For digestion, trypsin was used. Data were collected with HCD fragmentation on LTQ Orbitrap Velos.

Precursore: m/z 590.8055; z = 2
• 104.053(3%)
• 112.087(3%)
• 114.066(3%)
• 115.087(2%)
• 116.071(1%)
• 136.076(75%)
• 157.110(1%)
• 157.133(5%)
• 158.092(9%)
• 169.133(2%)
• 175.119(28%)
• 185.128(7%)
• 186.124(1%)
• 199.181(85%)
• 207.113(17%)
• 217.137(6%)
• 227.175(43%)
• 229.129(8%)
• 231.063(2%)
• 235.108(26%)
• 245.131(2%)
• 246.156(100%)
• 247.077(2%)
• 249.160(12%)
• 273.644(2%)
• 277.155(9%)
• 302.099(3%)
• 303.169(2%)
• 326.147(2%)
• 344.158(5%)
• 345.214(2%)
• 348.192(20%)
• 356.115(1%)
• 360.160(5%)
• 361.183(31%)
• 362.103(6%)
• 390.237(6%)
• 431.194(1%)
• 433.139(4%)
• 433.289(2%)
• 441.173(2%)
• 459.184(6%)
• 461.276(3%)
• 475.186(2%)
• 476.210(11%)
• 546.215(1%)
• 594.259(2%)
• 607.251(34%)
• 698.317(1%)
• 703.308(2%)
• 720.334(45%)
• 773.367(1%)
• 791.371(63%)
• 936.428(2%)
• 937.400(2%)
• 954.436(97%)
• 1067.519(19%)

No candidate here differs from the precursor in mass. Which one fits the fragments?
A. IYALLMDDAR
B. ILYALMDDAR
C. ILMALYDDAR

B, sequence ILYALMDDAR.

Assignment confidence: confident, 99%
Labelled peaks: 175.12 (y1), 246.16 (y2), 361.18 (y3), 476.21 (y4), 607.25 (y5), 720.33 (y6), 791.37 (y7), 954.44 (y8), 1067.52 (y9), 227.18 (b2), 390.24 (b3), 461.28 (b4), 157.11 (y1-H2O), 158.09 (y1-NH3), 229.13 (y2-NH3), 344.16 (y3-NH3), 459.18 (y4-NH3), 703.31 (y6-NH3), 773.37 (y7-H2O), 936.43 (y8-H2O), 937.40 (y8-NH3), 199.18 (a2), 157.13 (AL-CO internal), 185.13 (AL internal), 207.11 (YA-CO internal), 217.14 (LM-CO internal), 231.06 (DD internal), 235.11 (YA internal), 245.13 (LM internal), 247.08 (MD internal), 249.16 (LY-CO internal), 277.16 (LY internal), 302.10 (DDA internal), 348.19 (LYA internal), 360.16 (LMD internal), 362.10 (MDD internal), 431.19 (ALMD internal), 433.14 (MDDA internal), 475.19 (LMDD internal), 104.05 (M immonium), 112.09 (R-NH3 immonium), 136.08 (Y immonium)